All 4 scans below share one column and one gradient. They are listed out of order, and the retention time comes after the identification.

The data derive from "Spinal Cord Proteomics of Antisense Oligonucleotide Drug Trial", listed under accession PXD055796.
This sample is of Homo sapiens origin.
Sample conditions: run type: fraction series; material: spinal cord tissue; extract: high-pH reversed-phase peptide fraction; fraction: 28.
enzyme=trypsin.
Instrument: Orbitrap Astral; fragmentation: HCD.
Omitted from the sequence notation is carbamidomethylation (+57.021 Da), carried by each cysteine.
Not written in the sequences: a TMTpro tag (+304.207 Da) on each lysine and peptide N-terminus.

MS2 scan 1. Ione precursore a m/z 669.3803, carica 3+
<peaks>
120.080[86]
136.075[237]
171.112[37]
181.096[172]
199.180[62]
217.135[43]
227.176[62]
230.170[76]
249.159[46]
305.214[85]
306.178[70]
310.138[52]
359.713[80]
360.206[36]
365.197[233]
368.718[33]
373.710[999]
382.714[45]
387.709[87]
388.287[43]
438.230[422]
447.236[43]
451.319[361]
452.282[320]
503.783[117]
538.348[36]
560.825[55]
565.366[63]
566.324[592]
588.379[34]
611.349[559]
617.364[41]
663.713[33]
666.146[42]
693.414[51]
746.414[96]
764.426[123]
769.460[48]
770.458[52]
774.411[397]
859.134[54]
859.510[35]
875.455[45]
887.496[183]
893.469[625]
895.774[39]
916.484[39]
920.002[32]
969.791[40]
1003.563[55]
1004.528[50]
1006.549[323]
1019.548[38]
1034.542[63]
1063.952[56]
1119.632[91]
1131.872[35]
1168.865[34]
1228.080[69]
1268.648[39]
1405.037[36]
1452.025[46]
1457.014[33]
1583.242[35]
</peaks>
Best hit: FNPTELIIYCK, probability 99%
Annotated peaks: 120.08 F immonium; 136.08 Y immonium; 199.18 int. LI-CO; 227.18 int. LI; 305.21 whole tag; 306.18 y2²⁺; 387.71 y3²⁺; 451.32 y1; 452.28 b1; 566.32 b2; 611.35 y2; 746.41 b4-H2O; 764.43 b4; 774.41 y3; 875.46 b5-H2O; 887.50 y4; 893.47 b5; 1003.56 precursor²⁺; 1006.55 b6; 1119.63 b7
Retention time: 13.3 min

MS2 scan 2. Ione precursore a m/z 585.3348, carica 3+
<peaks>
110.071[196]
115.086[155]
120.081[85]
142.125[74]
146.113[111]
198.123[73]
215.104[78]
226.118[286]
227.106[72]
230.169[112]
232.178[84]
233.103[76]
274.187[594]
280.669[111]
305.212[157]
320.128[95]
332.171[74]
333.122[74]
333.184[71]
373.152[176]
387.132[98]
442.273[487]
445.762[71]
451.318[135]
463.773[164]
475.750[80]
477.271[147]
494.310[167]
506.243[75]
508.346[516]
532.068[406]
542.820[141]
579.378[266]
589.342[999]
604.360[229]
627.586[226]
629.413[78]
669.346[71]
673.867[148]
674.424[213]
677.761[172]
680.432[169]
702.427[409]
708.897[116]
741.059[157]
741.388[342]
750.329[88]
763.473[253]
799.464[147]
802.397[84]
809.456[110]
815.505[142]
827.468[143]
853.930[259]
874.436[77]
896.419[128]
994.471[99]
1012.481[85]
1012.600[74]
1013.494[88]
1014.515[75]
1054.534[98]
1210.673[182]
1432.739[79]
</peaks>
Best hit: HFIPQM(+15.99)TAGK, probability 99%
Annotated peaks: 110.07 H immonium; 120.08 F immonium; 305.21 whole tag; 320.13 int. M(+15.99)TA; 373.15 int. PQM(+15.99); 442.27 b1; 451.32 y1; 508.35 y2; 579.38 y3; 589.34 b2; 674.42 a3; 680.43 y4; 702.43 b3; 799.46 b4; 809.46 y5-H2O; 827.47 y5
Retention time: 2.9 min

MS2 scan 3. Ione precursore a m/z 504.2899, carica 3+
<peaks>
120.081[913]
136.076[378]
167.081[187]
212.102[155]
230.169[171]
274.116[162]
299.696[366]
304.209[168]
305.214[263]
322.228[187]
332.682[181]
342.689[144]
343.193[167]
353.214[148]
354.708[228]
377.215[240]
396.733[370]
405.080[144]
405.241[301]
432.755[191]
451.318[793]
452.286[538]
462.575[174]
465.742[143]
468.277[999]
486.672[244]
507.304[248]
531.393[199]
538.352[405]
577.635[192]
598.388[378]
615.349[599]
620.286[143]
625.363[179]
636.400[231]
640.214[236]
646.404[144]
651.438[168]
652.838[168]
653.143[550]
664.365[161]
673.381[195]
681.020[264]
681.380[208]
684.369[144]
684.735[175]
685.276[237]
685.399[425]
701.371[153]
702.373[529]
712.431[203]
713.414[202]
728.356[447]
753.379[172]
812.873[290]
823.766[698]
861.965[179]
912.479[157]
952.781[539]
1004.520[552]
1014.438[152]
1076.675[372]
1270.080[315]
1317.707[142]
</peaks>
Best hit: YFSPNFK, probability 99%
Annotated peaks: 120.08 F immonium; 136.08 Y immonium; 299.70 y2²⁺; 305.21 whole tag; 396.73 y4-NH3²⁺; 405.24 y4²⁺; 451.32 y1; 468.28 b1; 598.39 y2; 615.35 b2; 684.37 b3-H2O; 702.37 b3; 712.43 y3
Retention time: 7.8 min

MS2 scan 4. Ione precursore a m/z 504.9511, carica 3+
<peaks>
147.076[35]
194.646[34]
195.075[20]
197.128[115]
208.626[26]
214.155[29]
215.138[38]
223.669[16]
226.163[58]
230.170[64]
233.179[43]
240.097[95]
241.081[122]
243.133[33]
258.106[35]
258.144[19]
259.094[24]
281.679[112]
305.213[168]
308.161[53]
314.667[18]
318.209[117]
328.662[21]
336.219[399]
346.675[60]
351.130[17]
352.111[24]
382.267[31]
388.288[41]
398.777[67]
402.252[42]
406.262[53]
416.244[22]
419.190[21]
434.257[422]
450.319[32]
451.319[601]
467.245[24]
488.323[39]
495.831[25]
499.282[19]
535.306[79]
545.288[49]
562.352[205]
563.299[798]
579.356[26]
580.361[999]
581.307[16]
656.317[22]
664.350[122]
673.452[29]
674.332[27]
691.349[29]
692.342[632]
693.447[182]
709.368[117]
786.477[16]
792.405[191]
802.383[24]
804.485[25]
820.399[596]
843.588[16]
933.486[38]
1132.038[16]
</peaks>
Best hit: EEEQIEK, probability 95%
Annotated peaks: 215.14 int. IE-CO; 226.16 y1²⁺; 240.10 int. EQ-H2O; 241.08 int. EE-H2O; 243.13 int. IE; 258.11 int. EQ; 259.09 int. EE; 281.68 y2-H2O²⁺; 305.21 whole tag; 402.25 y4-H2O²⁺; 406.26 a1; 434.26 b1; 451.32 y1; 535.31 a2; 545.29 b2-H2O; 562.35 y2-H2O; 563.30 b2; 580.36 y2; 664.35 a3; 674.33 b3-H2O; 692.34 b3; 693.45 y3; 792.41 a4; 802.38 b4-H2O; 804.49 y4-NH3; 820.40 b4; 933.49 b5
Retention time: 2.4 min